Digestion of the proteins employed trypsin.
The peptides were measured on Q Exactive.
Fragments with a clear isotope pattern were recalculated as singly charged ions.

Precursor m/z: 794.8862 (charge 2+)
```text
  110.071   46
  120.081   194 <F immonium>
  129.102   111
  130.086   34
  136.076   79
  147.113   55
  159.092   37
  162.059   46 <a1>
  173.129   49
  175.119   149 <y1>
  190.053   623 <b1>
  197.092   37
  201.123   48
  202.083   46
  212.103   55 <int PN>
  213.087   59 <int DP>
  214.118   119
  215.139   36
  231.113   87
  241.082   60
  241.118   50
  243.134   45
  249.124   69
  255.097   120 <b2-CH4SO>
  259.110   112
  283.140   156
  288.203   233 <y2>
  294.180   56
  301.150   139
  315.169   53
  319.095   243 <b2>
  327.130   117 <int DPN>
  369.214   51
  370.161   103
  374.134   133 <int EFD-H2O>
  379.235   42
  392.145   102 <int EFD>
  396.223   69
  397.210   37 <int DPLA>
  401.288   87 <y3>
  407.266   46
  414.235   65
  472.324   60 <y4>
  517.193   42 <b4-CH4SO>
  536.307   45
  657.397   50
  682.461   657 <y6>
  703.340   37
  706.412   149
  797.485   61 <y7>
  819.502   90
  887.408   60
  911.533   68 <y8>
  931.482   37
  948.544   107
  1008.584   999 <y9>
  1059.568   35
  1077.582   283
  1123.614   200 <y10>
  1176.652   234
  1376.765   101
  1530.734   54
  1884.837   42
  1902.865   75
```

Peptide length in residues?
13 amino acid residues.

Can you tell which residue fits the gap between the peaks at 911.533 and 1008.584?
Subtraction gives 97.051, which matches the residue mass of proline (P) (97.053).

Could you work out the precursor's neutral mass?
1587.758 Da, i.e. (m/z − 1.00728) × 2.

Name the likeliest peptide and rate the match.
(+42.01)-M(+15.99)EFDPNDPLAILR
Certainty: very strong
Close rivals: -

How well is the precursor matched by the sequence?
Since the calculated m/z is 794.8874, the error works out to -1.5 ppm.

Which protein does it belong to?
Uncharacterized protein (NEMVEDRAFT_v1g93924, A7RUG0), residues 1 to 13 (not unique: other genes encoding it, 1).